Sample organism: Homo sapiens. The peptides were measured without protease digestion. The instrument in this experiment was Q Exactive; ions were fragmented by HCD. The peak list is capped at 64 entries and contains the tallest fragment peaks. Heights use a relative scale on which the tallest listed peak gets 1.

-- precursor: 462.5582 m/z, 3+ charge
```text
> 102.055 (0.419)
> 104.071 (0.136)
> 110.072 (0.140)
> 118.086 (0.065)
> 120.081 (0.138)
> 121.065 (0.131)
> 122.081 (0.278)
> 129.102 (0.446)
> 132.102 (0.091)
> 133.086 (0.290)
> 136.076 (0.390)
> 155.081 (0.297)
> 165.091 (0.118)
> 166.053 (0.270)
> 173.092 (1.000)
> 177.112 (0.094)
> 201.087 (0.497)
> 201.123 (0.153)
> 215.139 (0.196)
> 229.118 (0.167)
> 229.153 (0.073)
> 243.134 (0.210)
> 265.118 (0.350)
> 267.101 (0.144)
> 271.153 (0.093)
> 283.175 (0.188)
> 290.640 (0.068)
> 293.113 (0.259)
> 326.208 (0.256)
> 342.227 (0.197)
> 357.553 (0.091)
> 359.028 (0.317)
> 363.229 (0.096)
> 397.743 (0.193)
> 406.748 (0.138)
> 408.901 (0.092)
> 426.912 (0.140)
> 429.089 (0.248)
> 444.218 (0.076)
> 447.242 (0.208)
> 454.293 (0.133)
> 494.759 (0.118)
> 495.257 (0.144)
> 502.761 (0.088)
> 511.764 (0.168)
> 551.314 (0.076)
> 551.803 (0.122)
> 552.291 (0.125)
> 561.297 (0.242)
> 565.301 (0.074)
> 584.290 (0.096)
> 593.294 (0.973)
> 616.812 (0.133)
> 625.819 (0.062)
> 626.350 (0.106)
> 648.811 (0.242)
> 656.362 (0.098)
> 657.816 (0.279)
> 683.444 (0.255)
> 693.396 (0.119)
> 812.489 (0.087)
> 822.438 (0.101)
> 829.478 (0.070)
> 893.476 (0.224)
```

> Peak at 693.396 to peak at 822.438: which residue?
Here the gap is 129.042, a match for glutamate (E) with its residue mass of 129.043.

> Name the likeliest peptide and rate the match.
{"AEYEAEKKGLTM[Oxidation]": "high"}

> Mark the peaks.
102.055 (Imm-E), 136.076 (Imm-Y), 166.053 (y1), 173.092 (a2), 201.087 (b2), 267.101 (y2), 447.242 (y8++), 502.761 (y9-H2O++), 511.764 (y9++), 561.297 (y10-CH4SO++), 565.301 (y5), 584.290 (y10-H2O++), 593.294 (y10++), 625.819 (y11-CH4SO++), 648.811 (y11-H2O++), 657.816 (y11++), 693.396 (y6), 822.438 (y7), 829.478 (y8-CH4SO), 893.476 (y8)

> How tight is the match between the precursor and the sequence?
The theoretical m/z is 462.5588, which gives an error of -1.2 ppm.

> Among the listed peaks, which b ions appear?
b2.